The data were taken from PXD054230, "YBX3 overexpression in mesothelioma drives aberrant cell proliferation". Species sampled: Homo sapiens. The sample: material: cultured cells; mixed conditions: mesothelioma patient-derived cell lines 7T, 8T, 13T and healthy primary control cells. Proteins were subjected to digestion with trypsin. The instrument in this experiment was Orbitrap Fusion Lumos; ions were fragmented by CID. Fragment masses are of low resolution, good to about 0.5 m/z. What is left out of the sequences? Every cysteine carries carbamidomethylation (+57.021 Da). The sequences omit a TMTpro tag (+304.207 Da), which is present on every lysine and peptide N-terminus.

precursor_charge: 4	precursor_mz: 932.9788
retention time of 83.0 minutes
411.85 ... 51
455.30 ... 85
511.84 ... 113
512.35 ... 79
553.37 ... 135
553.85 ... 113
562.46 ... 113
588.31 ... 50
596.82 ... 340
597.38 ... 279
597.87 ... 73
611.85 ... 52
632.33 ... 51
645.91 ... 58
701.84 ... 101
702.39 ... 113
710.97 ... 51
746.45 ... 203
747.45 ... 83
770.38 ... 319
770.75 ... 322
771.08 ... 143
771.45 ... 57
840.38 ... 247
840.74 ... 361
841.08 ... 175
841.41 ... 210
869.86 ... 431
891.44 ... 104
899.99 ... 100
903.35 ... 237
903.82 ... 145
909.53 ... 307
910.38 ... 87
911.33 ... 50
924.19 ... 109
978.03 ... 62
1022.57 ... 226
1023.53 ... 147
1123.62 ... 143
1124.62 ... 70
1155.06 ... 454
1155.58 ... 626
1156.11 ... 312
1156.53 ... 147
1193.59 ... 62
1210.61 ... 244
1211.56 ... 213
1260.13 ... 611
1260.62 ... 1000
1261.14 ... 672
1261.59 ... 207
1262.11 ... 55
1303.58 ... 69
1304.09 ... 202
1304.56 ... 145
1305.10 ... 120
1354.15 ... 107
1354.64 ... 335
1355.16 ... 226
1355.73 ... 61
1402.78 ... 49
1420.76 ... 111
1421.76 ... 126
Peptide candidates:
* VLDNYLTSPLPEEVDETSAEDEGVSQRK - strong
Modifications: only the fixed ones; Formula: C148[13C]14H260N36[15N]4O59; Precursor mass error: -1.7 ppm; Explained intensity: 45%; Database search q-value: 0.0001; Protein: Chloride intracellular channel protein 1 (CLIC1, O00299); Protein positions: 139-166; Organism: Homo sapiens; Neutral mass: 3727.886 Da; Residues whose order the peaks leave open: V1-D3, P9-L10, P11-E20, D21-V24, S25-K28
Annotated peaks: y4++ at 411.85, b7++ at 562.46, y8++ at 611.85, b3 at 632.33, b10++ at 710.97, b4 at 746.45, b4 13C at 747.45, y18+++ at 770.75, y20+++ at 840.74, y21+++ at 869.86, b5-H2O at 891.44, y22+++ at 903.35, b5 at 909.53, b5 13C at 910.38, b6 at 1022.57, b6 13C at 1023.53, b7 at 1123.62, b7 13C at 1124.62, y18++ at 1155.06, b8-NH3 at 1193.59, b8 at 1210.61, y20++ at 1260.62, y21++ at 1304.09, y22++ at 1354.64, b10-H2O at 1402.78, b10 at 1420.76